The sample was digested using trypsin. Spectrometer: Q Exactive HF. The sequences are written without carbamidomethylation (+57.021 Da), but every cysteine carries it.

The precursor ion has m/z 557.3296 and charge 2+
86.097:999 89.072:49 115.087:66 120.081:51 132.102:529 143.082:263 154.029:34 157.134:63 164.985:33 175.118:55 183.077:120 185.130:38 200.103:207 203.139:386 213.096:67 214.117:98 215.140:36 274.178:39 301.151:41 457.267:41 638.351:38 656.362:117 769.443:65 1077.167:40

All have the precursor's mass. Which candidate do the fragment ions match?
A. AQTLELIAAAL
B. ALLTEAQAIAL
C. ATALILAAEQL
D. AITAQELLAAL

A = AQTLELIAAAL. Matched fragment ions of the b and y series: 7 for A, 3 for B, 1 for C and 4 for D.

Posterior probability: 99%
Peak labels:
ion	m/z
imm L/I	86.097
int(AA-CO)	115.087
y1	132.102
int(AA)	143.082
b2-NH3	183.077
y2-H2O	185.130
b2	200.103
y2	203.139
int(AAA)	214.117
int(TL)	215.140
y3	274.178
b3	301.151
int(TLEL)	457.267
b6-H2O	638.351
b6	656.362
b7	769.443